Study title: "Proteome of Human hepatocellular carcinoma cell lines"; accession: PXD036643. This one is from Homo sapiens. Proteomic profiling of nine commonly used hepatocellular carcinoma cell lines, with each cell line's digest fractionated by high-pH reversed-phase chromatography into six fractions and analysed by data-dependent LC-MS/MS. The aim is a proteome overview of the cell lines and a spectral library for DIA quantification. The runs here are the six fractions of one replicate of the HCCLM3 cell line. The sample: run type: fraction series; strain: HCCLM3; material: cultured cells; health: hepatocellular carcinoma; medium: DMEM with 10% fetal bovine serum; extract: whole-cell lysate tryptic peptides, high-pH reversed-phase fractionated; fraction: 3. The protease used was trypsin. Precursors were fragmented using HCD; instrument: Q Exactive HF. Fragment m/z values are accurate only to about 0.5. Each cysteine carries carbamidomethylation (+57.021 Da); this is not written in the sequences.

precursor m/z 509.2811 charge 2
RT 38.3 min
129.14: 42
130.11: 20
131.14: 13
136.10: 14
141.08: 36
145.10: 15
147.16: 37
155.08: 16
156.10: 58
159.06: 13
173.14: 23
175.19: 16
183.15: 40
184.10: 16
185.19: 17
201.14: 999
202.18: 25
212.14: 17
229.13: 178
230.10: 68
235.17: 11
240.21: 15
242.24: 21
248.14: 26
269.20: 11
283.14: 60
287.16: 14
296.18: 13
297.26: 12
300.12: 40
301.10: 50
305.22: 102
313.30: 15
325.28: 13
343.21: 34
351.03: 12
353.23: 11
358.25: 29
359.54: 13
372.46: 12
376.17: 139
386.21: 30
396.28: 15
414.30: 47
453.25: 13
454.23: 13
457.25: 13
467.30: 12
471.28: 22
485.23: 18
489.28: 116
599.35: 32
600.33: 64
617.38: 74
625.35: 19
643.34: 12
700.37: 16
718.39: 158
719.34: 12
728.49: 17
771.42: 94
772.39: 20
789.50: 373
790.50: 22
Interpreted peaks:
| m/z | ion |
|---|---|
| 129.14 | y1-H2O |
| 147.16 | y1 |
| 201.14 | a2 |
| 229.13 | b2 |
| 248.14 | y2 |
| 283.14 | b3-NH3 |
| 300.12 | b3 |
| 305.22 | y3 |
| 358.25 | y4-H2O |
| 376.17 | y4 |
| 471.28 | y5-H2O |
| 489.28 | y5 |
| 599.35 | y6-H2O |
| 600.33 | y6-NH3 |
| 617.38 | y6 |
| 718.39 | y7 |
| 719.34 | y7 iso1 |
| 771.42 | y8-H2O |
| 789.50 | y8 |
| 790.50 | y8 iso1 |
Assignment: DIATQLAGTK (almost certain, 99%)
PTMs: none
Molecular formula: C43H76N12O16
Theoretical neutral mass: 1016.5502 Da
Intensity explained: 74%
Bond coverage: 8 of 9
Peptide ends: one end was not made by the enzyme